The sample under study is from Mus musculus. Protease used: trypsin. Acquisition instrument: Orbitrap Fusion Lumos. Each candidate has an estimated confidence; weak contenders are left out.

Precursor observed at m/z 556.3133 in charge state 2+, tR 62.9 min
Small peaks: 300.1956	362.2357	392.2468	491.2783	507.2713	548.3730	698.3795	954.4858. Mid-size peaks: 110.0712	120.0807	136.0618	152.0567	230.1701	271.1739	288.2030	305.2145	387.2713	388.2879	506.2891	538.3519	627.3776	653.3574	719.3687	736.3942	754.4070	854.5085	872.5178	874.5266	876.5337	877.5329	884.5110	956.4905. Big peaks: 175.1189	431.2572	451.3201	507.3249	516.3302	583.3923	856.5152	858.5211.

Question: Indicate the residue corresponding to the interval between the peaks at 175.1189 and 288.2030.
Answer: The separation is 113.0841, consistent with leucine or isoleucine (L/I) at residue mass 113.0841.

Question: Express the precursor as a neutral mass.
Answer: 1110.612 Da, which is the difference m/z − 1.00728 multiplied by 2.

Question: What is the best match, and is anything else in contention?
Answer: (tmtpro)-GS(ph)PVVLR (99%)

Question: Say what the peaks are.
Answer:
- 175.1189: y1
- 271.1739: y2-NH3
- 288.2030: y2
- 305.2145: tag ion
- 362.2357: b1
- 387.2713: y3
- 431.2572: b2-H3PO4
- 507.3249: precursor-H3PO4++
- 583.3923: y5
- 627.3776: b4-H3PO4

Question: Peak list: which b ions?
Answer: b1.